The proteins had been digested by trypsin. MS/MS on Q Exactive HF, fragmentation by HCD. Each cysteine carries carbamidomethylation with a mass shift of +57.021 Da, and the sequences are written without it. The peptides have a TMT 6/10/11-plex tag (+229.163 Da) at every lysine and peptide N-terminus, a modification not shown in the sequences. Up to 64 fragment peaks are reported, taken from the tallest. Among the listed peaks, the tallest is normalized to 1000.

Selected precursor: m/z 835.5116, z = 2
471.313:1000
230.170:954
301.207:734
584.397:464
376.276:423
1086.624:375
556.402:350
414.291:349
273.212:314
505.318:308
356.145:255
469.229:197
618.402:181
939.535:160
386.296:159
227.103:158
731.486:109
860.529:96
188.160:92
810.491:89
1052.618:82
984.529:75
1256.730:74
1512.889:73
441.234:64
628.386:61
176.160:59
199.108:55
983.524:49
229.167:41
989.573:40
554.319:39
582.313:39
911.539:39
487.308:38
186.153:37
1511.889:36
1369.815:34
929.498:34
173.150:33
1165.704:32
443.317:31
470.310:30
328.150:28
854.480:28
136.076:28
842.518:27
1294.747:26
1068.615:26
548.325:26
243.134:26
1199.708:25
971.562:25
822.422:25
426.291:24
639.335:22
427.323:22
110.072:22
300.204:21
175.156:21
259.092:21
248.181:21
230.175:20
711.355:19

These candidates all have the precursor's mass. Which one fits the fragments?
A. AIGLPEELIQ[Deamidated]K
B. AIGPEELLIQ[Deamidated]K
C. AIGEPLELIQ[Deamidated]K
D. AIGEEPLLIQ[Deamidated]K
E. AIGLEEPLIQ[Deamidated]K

Chosen: A (AIGLPEELIQ[Deamidated]K).

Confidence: firm
Fragment assignments: PE-CO internal (199.108), PE internal (227.103), intact tag (230.170), EL internal (243.134), EE internal (259.092), a1 (273.212), b1 (301.207), PEE internal (356.145), y1 (376.276), a2 (386.296), b2 (414.291), a3 (443.317), LPEE internal (469.229), b3 (471.313), y2-H2O (487.308), y2 (505.318), a4 (556.402), PEELI internal (582.313), b4 (584.397), y3 (618.402), PEELIQ[Deamidated] internal (711.355), y4 (731.486), b6 (810.491), y5-H2O (842.518), y5 (860.529), a7 (911.539), b7 (939.535), y6-H2O (971.562), y6 (989.573), b8 (1052.618), y7-H2O (1068.615), y7 (1086.624), b9 (1165.704), y8 (1199.708), y9 (1256.730), b10 (1294.747), y10 (1369.815)